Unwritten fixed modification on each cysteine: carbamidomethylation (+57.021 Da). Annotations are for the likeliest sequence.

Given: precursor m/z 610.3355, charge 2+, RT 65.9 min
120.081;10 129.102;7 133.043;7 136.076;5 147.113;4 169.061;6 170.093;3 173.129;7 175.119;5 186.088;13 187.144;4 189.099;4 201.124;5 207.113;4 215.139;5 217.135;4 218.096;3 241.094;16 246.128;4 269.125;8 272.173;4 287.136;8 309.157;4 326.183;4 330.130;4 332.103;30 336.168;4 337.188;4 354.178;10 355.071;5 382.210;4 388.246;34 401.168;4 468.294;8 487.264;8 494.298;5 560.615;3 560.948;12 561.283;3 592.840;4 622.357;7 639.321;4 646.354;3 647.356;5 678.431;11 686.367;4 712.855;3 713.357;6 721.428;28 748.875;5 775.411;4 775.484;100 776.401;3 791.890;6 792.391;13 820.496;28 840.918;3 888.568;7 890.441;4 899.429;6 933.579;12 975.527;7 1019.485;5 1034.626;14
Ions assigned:
133.043	imm C(cam)
175.119	y1
272.173	y2
332.103	b3
388.246	y7^2+
468.294	y4
678.431	y6
775.484	y7
888.568	y8
Call: GNCLPPLPVPR (0.99)
Modifications: only the fixed ones | Elemental formula: C54H90N16O14S | Theoretical neutral mass: 1218.6543 Da | Error: +1.7 ppm | Explained intensity: 36%
Probably co-isolated: GQTLVVQFTVK (2+, m/z 610.36): y1 147.113, b2 186.088, b3 287.136, y4 494.298, y5 622.357, y6 721.428, y7 820.496, y8 933.579, y9 1034.626

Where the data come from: This one is from Cricetulus griseus. Recorded for this sample: strain: CHO-K1GS (non-antibody producing); material: cell pellet; medium: CD FortiCHO with 4 mM L-glutamine; treatment: cycloheximide before harvest; dose: 100 µg/ml for 5 min; time: 96 h (exponential phase). The proteins underwent trypsin digestion. The instrument in this experiment was Orbitrap Eclipse; ions were fragmented by HCD.